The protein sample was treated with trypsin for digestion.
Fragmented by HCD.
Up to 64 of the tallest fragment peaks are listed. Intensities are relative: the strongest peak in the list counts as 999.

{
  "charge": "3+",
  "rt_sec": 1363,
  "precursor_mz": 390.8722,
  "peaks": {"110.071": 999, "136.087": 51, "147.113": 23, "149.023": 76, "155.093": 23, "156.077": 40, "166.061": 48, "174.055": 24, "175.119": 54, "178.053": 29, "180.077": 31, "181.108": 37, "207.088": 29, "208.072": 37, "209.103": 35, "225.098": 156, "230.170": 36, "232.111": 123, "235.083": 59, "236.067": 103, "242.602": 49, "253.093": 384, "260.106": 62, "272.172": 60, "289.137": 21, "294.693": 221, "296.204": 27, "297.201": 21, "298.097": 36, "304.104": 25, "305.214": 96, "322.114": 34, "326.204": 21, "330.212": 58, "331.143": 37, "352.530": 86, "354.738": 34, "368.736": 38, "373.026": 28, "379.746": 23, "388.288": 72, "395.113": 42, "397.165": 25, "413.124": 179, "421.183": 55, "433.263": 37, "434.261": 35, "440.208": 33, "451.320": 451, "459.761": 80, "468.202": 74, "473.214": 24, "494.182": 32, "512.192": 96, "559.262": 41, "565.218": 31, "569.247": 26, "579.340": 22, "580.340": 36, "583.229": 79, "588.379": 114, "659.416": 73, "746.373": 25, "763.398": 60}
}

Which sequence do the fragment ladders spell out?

With m/z 390.8722 and charge 3+, the precursor has a neutral mass of 1169.595 Da.

Stepping through the y ions from the C-terminus, beginning from water plus a proton (19.018):
y1 451.320: +432.302 = K(+304.21)
y2 588.379: +137.059 = H
y3 659.416: +71.037 = A
From: last y ion; to: whole peptide (MH+); difference: 511.19 = a gap, not read here

The b ladder begins at 1.007 (a proton) and is read from the N-terminus:
b2 253.093: +252.086 = a gap that could be D + H
b3 413.124: +160.031 = C(+57.02)
b4 512.192: +99.068 = V
b5 583.229: +71.037 = A
Whole peptide (MH+, less water) minus the last b ion: 569.36 = a gap that could be H + K(+304.21)

Partial sequence: (252.086 Da)C(cam)VAHK(tmtpro).

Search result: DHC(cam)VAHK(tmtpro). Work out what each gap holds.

252.086 = DH (calculated 252.086)
Calculated mass 1169.594 Da; observed 1169.595 Da.

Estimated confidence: secure, 98%
Marked peaks: y1 +K(tmtpro) 451.320 | y2 +H 588.379 | y2++ 294.693 | y3 +A 659.416 | y3++ 330.212 | y4++ +V 379.746 | y5++ +C(cam) 459.761 | y6+++ +H 352.530 | b2 +DH 253.093 | b3 +C(cam) 413.124 | b4 +V 512.192 | b5 +A 583.229 | b2-H2O 235.083 | b3-H2O 395.113 | b4-H2O 494.182 | b5-H2O 565.218 | a2 225.098 | internal AH-CO 181.108 | internal AH 209.103 | internal C(cam)V-CO 232.111 | internal C(cam)V 260.106 | internal HC(cam) 298.097 | internal C(cam)VA 331.143 | internal HC(cam)V 397.165 | internal HC(cam)VA 468.202 | immonium H 110.071 | tag ion 305.214